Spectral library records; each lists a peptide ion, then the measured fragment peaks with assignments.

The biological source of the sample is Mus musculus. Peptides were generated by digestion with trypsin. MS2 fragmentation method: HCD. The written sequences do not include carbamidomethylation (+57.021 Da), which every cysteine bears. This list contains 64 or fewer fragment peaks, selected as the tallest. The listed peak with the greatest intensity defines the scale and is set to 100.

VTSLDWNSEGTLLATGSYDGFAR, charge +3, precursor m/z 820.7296
110.071	55
120.081	22 "immonium F"
136.076	56 "immonium Y"
143.118	24
159.093	39 "immonium W"
169.060	19
169.098	30
172.072	34
173.128	30 "a2"
175.119	21 "y1"
197.129	28
201.123	27 "b2"
212.103	54
233.150	28
243.135	28
256.093	22
270.147	31 "b3-H2O"
283.104	22
301.116	19
302.113	26
359.171	20
373.151	45
383.227	30 "b4-H2O"
450.246	51 "y4"
565.281	23 "y5"
618.844	26
704.386	27
728.329	21 "y6"
745.891	29
754.899	22
763.485	37
779.372	19 "y15++"
815.372	45 "y7"
836.381	30
841.517	22
865.453	28
872.397	93 "y8"
878.436	36
879.462	24
927.523	28
936.473	19
955.438	28 "y9-H2O"
956.043	28
973.435	100 "y9"
974.458	49
983.488	30
984.516	20
985.031	33
1014.051	35
1026.469	28 "y10-H2O"
1027.455	19 "y10-NH3"
1040.502	21
1041.040	23
1042.467	29
1044.474	51 "y10"
1060.521	20
1097.511	36
1098.507	37
1105.546	24
1157.566	33 "y11"
1172.517	25 "b11-H2O"
1201.684	23
1202.669	26
1297.616	19
Match probability: 99%

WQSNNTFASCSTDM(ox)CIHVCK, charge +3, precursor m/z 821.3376
110.071	42 "immonium H"
120.081	28 "immonium F"
129.102	27 "y1-H2O"
130.065	10
130.086	15 "y1-NH3"
132.081	9
133.044	11 "immonium C(cam)"
147.113	23 "y1"
159.075	8
159.091	100 "immonium W"
166.062	15
170.060	52
187.088	10
187.144	95
202.083	7
204.113	29
215.139	17
216.100	12
220.108	9
237.136	28
298.117	32 "b2-NH3"
307.143	40 "y2"
315.146	23 "b2"
319.204	7
399.163	8
406.214	20 "y3"
445.240	92
543.271	35 "y4"
558.327	11
590.247	8 "y9++"
757.298	10 "y12++"
770.944	14
790.371	9
793.317	7
796.353	13
816.389	10 "y6"
834.357	8
854.880	11
899.413	8
911.426	8
921.408	8
927.100	10
927.423	10
958.484	9
997.459	9
1015.426	8
1015.791	10
1049.470	14
1073.492	12
1074.475	11
1077.377	9
1078.404	10
1115.025	8
1115.474	9
1116.004	10
1116.484	10
1179.477	12 "y9"
1202.520	13
1266.536	12 "y10"
1426.566	9 "y11"
1449.583	10
1450.558	8
1513.569	11 "y12"
1521.609	10
Match probability: 99%